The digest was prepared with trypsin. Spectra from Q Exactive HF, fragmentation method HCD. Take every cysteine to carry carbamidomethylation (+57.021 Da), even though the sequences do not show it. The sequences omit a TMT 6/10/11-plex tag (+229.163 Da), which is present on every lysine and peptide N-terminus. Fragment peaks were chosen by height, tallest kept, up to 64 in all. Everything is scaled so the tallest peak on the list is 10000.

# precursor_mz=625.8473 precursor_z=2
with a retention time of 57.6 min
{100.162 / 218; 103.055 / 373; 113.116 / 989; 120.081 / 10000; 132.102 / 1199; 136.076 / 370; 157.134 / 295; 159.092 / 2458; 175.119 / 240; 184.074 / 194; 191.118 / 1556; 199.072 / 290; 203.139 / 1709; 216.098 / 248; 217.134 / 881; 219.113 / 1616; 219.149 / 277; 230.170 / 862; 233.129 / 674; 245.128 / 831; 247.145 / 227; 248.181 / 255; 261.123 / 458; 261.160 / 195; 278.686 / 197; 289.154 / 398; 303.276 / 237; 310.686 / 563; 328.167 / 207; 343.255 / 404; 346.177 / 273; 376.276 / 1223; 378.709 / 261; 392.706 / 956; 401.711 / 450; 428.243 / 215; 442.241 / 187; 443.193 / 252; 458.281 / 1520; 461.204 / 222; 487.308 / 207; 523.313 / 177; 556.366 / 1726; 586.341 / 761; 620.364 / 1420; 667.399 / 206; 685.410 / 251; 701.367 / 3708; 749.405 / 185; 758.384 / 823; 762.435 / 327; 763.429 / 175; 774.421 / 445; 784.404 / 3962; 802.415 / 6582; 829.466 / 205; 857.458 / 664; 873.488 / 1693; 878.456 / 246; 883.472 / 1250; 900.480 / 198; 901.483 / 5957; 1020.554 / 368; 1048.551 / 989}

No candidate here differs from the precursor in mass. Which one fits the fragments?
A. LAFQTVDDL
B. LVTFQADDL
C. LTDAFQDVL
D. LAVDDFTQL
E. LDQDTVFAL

Choice E (LDQDTVFAL). The matched b and y ions number 2 for A, 2 for B, 2 for C, 2 for D and 9 for E.

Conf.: almost certain
Labelled peaks: 132.102 -> y1, 203.139 -> y2, 343.255 -> b1, 458.281 -> b2, 586.341 -> b3, 701.367 -> b4, 802.415 -> b5, 901.483 -> b6, 1048.551 -> b7, 784.404 -> b5-H2O, 883.472 -> b6-H2O, 774.421 -> a5, 873.488 -> a6, 1020.554 -> a7, 191.118 -> int(FA-CO), 219.113 -> int(FA), 219.149 -> int(VF-CO), 247.145 -> int(VF), 120.081 -> Imm-F, 230.170 -> whole tag